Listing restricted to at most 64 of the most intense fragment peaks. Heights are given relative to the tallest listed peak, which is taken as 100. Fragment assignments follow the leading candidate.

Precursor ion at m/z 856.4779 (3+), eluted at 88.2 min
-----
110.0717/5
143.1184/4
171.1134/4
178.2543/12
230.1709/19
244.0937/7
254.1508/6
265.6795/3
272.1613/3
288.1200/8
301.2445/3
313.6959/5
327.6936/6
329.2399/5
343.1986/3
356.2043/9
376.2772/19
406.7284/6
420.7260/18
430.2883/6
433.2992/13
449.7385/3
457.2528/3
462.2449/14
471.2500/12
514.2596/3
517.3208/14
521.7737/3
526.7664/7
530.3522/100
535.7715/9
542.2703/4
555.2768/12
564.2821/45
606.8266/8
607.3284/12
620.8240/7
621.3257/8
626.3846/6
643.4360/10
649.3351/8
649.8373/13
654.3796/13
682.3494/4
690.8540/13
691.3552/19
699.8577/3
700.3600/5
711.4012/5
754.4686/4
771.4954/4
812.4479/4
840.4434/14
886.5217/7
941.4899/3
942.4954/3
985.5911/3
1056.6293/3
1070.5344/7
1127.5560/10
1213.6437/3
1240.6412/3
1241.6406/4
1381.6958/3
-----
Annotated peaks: 376.2772 is y1 +K[TMT6plex], 433.2992 is y2 +G, 530.3522 is y3 +P, 265.6795 is y3^2+, 643.4360 is y4 +L, 771.4954 is y5 +Q, 886.5217 is y6 +D, 985.5911 is y7 +V, 1056.6293 is y8 +A, 329.2399 is b1 +[TMT6plex]-V, 430.2883 is b2 +T, 517.3208 is b3 +S, 654.3796 is b4 +H, 327.6936 is b4^2+, 711.4012 is b5 +G, 356.2043 is b5^2+, 840.4434 is b6 +E, 420.7260 is b6^2+, 941.4899 is b7 +T, 471.2500 is b7^2+, 1070.5344 is b8 +E, 535.7715 is b8^2+, 1127.5560 is b9 +G, 564.2821 is b9^2+, 1240.6412 is b10 +I, 620.8240 is b10^2+, 649.3351 is b11^2+ +G, 699.8577 is b12^2+ +T, 754.4686 is y5-NH3, 462.2449 is b7-H2O^2+, 526.7664 is b8-H2O^2+, 555.2768 is b9-H2O^2+, 690.8540 is b12-H2O^2+, 301.2445 is a1, 626.3846 is a4, 812.4479 is a6, 143.1184 is internal GI-CO, 171.1134 is internal GI, 244.0937 is internal DQ, 254.1508 is internal IGT-H2O, 272.1613 is internal IGT, 288.1200 is internal GET, 343.1986 is internal GTLA, 110.0717 is immonium H, 230.1709 is whole tag, 621.3257 is b10^2+ 13C, 691.3552 is b12-H2O^2+ 13C, 700.3600 is b12^2+ 13C, 942.4954 is b7 13C, 1241.6406 is b10 13C
Peptide: [TMT6plex]-VTSHGETEGIGTLAVDQLPGK[TMT6plex]
Match probability: 99%
Elemental formula: C106[13C]8H189N27[15N]2O37 | Calculated mass: 2566.4008 Da | Intensity explained: 87% | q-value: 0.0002 | Taxon: Desulfitobacterium hafniense | Precursor neutral mass: 2566.412 Da | Order not fixed by the main ion series: none

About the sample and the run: Species of origin: Desulfitobacterium hafniense DCB-2. Recorded for this sample: strain: DCB-2; material: cells; extract: OFF-Gel peptide fraction; fraction: 02. Proteolytic enzyme: trypsin. Fragmentation: HCD; instrument: Orbitrap Fusion Lumos.